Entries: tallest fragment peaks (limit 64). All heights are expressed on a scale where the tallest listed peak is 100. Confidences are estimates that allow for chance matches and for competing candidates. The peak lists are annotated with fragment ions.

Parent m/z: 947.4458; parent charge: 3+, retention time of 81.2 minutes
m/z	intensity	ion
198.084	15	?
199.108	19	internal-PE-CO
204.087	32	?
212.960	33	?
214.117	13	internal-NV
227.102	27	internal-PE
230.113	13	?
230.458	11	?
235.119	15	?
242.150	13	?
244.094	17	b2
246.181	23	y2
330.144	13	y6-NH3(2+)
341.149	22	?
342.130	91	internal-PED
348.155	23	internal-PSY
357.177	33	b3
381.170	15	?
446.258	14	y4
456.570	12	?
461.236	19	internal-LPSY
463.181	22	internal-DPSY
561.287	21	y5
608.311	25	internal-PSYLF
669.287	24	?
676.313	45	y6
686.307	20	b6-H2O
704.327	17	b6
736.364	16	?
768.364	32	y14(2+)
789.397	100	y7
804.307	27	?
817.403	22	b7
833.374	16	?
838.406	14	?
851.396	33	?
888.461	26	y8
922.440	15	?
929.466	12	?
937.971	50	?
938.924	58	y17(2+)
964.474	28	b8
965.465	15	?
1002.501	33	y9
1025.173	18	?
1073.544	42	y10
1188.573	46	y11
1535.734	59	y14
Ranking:
1. QDLPSYLFPEDPSYDANVIDDEAVK (prob. 0.99)
Mods: none
Mass error: +2.8 ppm
Intensity explained: 68%
Backbone bonds with an ion: 15 of 24
Protein match: 5'-AMP-activated protein kinase catalytic subunit alpha-2 (PRKAA2, F1MQV7)
Protein positions: 270-294
Measured neutral mass: 2839.316 Da
Residues the ladder does not order: Q1-D2, P4-Y6, P9-D11, P12-Y14, E22-A23, V24-K25

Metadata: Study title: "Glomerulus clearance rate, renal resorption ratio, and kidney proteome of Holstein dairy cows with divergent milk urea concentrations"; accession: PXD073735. The biological material was derived from Bos taurus. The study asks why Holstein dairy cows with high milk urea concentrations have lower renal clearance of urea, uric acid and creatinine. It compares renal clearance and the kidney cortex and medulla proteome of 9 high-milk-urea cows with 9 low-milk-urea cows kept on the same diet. Sample conditions: strain: German Holstein; material: kidney cortex and medulla; medium: total mixed ration, 15% crude protein. Proteins were digested with trypsin. Analysis was carried out on Q Exactive HF.